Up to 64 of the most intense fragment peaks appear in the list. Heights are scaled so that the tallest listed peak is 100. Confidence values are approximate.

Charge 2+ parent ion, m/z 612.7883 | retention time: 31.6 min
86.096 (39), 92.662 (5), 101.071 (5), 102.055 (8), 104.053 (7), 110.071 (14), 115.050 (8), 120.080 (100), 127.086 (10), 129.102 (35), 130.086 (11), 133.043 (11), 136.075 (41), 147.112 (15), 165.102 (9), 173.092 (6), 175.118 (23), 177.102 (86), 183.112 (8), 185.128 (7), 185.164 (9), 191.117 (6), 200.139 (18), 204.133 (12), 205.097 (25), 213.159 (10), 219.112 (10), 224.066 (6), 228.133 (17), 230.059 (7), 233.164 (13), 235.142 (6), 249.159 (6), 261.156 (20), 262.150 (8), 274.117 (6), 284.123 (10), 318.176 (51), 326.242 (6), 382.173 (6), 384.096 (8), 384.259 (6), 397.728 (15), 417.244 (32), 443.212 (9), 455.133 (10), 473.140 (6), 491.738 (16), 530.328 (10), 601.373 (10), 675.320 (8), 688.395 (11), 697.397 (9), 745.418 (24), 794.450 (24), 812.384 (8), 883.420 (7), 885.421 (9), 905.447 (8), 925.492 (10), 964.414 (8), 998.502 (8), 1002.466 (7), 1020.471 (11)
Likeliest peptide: GFS[+27.9949]C[+57.0215]GSAIVGGGK
ID confidence: highly likely
Lower-ranked matches: nothing close
Elemental formula: C51H81N15O18S | Precursor mass error: +1.3 ppm | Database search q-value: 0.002 | Source protein: Keratin, type II cytoskeletal 4 (KRT4, P19013) | Protein positions: 14-26 | Taxon: Homo sapiens | Observed mass: 1223.562 Da | Order taken from the database: G1-F2, S6-A7
Labelled peaks:
120.080 → imm(F)
177.102 → a2
318.176 → y4
86.096 → imm(L/I)
129.102 → y1-H2O
417.244 → y5
205.097 → b2
745.418 → y9
261.156 → y3
147.112 → y1
204.133 → y2
130.086 → y1-NH3
133.043 → imm(C(cam))
688.395 → y8
1020.471 → y11
530.328 → y6
213.159 → int IV
185.164 → int IV-CO
964.414 → b10
905.447 → y10
115.050 → int GG
1002.466 → y11-H2O
185.128 → int AI

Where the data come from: Organism: Homo sapiens. Experimental condition: material: saliva. Enzymatic digestion was performed using trypsin. Mass spectrometer: Q Exactive. Fragmentation method: HCD.